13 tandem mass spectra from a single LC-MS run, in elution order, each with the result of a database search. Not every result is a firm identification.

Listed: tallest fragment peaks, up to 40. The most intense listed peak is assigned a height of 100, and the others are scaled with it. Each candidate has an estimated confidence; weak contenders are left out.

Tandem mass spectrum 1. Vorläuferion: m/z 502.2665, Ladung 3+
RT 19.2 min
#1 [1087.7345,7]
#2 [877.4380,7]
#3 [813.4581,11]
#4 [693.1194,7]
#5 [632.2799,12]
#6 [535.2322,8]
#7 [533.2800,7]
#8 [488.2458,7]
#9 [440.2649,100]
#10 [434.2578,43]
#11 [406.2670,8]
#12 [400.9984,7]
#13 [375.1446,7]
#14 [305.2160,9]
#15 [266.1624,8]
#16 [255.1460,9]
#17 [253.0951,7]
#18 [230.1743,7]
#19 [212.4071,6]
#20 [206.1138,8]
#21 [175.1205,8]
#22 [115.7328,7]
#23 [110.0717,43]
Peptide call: [TMTpro]-EPPGGAHDPAPR, 0.70
Assignments: 110.0717 is immonium H, 175.1205 is y1, 253.0951 is internal HD, 255.1460 is y2-NH3, 305.2160 is whole tag, 406.2670 is a1, 434.2578 is b1, 440.2649 is y4, 533.2800 is b8 2+, 535.2322 is internal PGGAHD, 813.4581 is b6, 877.4380 is y9

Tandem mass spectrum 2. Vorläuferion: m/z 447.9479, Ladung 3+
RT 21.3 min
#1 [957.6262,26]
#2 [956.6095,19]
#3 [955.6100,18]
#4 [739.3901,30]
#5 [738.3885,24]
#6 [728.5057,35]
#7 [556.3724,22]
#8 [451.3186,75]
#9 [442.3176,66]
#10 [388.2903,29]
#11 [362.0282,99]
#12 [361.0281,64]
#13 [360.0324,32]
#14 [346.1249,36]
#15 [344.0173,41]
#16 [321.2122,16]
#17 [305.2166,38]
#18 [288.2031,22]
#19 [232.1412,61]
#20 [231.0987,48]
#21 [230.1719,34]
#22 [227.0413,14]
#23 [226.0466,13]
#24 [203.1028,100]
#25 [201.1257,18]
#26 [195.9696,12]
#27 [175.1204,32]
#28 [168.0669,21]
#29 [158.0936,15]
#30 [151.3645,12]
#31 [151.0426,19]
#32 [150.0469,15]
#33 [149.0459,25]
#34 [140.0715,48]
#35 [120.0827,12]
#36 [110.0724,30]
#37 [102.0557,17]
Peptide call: unassigned

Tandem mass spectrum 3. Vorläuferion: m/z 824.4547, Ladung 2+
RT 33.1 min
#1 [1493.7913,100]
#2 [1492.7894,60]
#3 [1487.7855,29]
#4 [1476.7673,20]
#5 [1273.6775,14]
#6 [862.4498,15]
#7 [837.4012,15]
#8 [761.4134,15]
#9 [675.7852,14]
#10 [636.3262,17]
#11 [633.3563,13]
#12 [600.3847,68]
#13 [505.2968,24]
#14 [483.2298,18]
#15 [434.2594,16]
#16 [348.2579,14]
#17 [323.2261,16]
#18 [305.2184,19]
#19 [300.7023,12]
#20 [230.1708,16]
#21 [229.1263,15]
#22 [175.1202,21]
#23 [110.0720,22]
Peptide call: [TMTpro]-AEQQTADQLLAR, 0.90
Molecular formula: C63[13C]7H119N19[15N]2O24; Mass error: +2.2 ppm; Matched intensity: 30%; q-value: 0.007; Protein: Laminin subunit gamma-1 (Lamc1, P02468)
Assignments: 175.1202 is y1, 305.2184 is whole tag, 348.2579 is a1, 505.2968 is b2, 600.3847 is y5, 633.3563 is b3, 761.4134 is b4

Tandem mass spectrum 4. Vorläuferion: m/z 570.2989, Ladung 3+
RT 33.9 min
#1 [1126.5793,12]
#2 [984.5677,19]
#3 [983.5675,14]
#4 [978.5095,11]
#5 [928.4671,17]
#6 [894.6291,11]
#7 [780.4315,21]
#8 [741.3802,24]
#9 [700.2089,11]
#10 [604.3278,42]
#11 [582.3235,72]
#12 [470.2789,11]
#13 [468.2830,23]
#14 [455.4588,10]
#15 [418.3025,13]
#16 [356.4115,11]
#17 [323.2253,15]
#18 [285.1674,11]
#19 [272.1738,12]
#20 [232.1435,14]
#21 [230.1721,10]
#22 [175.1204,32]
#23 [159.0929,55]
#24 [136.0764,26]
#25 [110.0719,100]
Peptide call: unknown

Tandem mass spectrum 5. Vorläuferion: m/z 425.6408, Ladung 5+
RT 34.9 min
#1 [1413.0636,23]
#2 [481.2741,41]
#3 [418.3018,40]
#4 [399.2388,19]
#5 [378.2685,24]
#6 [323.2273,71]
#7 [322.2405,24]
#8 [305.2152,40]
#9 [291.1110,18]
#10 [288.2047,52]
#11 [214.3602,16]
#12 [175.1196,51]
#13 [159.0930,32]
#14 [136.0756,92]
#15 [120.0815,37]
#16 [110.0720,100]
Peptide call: unassigned

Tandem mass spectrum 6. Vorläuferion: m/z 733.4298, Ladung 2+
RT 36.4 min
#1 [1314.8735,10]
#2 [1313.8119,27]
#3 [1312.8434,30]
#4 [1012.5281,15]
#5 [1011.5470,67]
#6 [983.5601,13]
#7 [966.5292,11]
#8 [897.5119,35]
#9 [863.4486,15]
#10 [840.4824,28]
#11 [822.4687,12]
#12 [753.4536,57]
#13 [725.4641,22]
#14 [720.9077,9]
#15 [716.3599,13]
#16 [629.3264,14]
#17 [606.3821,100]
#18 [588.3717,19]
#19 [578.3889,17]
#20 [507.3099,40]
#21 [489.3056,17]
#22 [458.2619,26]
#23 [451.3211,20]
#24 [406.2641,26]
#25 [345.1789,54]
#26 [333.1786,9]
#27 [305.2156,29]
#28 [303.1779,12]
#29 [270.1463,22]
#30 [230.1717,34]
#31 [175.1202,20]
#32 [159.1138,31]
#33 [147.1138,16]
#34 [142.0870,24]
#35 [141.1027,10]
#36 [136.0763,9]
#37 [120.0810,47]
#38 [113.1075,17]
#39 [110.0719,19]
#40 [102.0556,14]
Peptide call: unassigned

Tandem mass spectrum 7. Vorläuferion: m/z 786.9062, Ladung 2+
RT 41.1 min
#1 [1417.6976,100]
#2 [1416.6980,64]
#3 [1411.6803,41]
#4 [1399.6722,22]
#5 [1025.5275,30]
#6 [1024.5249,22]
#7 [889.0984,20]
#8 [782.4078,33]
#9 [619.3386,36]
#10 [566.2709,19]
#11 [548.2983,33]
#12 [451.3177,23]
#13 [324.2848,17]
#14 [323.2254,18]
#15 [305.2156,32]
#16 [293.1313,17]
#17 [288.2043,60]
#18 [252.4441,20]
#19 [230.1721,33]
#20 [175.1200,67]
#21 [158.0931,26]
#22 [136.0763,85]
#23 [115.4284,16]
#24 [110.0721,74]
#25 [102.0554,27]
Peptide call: none found

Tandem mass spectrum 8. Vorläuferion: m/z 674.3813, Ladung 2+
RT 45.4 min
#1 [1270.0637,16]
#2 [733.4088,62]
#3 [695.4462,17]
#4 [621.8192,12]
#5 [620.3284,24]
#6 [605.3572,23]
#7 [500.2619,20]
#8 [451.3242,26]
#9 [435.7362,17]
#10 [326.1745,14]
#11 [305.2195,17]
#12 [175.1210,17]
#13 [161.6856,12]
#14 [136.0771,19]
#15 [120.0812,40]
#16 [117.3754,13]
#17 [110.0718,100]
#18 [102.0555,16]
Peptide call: not identified

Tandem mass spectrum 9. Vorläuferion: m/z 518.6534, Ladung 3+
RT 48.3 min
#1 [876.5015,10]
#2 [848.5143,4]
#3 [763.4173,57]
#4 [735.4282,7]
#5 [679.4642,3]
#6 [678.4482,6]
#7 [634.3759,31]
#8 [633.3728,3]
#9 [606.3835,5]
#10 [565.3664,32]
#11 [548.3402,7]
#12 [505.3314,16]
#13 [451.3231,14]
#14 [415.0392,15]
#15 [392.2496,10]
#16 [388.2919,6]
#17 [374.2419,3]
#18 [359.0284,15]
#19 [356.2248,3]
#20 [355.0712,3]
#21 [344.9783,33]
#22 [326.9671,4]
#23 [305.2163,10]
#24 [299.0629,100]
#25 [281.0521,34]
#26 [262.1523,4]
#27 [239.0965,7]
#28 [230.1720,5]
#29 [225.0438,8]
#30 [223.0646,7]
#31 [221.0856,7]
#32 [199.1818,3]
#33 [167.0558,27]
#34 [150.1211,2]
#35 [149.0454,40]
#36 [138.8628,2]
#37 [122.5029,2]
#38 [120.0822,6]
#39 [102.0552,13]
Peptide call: [TMTpro]-SLEELLNK[TMTpro], 0.98
Molecular formula: C57[13C]14H122N12[15N]4O21; Mass error: +4.0 ppm; Matched intensity: 39%; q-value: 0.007; Protein: Exocyst complex component 2 (Exoc2, Q9D4H1)
Assignments: 102.0552 is immonium E, 305.2163 is whole tag, 392.2496 is b1, 451.3231 is y1, 505.3314 is b2, 548.3402 is y2-NH3, 565.3664 is y2, 606.3835 is a3, 634.3759 is b3, 678.4482 is y3, 735.4282 is a4, 763.4173 is b4, 876.5015 is b5

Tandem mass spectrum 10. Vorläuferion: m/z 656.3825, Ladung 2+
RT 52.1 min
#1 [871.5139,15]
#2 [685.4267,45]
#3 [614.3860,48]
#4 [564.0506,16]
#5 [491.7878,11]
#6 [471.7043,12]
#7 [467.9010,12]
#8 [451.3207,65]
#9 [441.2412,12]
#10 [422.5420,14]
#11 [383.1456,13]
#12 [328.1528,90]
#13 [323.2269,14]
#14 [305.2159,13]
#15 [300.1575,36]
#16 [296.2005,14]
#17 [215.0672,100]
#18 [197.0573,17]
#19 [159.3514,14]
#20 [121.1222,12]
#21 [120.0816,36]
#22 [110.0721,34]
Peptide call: no reliable match

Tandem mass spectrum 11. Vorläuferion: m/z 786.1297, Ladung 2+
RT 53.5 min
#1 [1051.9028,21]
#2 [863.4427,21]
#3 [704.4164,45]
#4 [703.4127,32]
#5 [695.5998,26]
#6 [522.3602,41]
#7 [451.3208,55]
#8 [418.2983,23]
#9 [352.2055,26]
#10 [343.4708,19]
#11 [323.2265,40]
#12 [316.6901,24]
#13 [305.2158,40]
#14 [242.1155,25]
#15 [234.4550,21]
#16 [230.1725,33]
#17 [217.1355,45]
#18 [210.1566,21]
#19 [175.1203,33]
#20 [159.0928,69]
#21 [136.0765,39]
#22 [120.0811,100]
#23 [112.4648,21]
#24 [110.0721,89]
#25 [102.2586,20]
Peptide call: not identified

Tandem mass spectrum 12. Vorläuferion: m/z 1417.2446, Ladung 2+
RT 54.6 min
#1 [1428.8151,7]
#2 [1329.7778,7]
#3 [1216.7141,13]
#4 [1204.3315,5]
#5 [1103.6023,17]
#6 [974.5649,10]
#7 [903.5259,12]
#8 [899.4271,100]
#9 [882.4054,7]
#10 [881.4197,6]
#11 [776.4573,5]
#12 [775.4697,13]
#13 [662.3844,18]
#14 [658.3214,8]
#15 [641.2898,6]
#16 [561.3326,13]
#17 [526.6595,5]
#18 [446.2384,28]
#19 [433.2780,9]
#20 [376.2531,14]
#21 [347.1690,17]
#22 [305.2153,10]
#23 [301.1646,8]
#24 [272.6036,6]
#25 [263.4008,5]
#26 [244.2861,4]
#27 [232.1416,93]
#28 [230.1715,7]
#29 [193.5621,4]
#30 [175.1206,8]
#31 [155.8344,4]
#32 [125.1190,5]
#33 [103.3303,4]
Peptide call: unknown

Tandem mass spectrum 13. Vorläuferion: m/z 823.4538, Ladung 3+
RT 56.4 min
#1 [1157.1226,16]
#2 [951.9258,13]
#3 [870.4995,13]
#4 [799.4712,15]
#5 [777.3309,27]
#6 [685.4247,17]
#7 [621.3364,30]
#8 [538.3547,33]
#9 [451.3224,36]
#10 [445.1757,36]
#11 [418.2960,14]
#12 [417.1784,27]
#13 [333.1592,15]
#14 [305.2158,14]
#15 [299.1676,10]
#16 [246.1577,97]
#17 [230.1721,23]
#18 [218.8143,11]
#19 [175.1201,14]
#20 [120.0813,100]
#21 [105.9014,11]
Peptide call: no peptide assigned

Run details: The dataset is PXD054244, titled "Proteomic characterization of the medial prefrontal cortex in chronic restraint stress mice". Species of origin: Mus musculus. Recorded for this sample: material: medial prefrontal cortex. Peptides were produced with trypsin as the protease. Tandem mass spectra were obtained on Orbitrap Fusion Lumos.